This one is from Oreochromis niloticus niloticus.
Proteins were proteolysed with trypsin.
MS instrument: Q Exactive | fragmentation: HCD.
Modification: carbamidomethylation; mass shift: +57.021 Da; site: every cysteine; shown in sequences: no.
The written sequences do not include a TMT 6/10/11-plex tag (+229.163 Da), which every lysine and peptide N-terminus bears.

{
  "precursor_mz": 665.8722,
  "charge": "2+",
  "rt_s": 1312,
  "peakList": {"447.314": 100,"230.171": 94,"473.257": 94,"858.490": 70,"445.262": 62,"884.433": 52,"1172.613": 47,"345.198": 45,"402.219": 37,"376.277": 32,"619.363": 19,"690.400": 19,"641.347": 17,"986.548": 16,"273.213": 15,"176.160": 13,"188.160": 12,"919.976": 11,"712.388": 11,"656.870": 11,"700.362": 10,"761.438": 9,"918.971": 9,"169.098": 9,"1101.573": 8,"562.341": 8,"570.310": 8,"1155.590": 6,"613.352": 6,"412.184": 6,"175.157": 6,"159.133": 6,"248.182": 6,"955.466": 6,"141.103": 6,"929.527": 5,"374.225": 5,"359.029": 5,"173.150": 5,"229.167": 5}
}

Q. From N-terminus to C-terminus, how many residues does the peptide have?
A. 10 residues.

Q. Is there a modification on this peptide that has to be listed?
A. Modifications to report: none.

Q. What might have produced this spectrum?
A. DGAPAAGDAK
Confidence: confident, 99%

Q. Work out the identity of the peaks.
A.
- 141.103: int. AP-CO
- 169.098: int. AP
- 230.171: cleaved tag
- 345.198: b1
- 374.225: a2
- 376.277: y1
- 402.219: b2
- 412.184: int. PAAGD
- 445.262: a3
- 447.314: y2
- 473.257: b3
- 562.341: y3
- 570.310: b4
- 613.352: a5
- 619.363: y4
- 641.347: b5
- 656.870: precursor-H2O++
- 690.400: y5
- 712.388: b6
- 761.438: y6
- 858.490: y7
- 884.433: b8
- 929.527: y8
- 955.466: b9
- 986.548: y9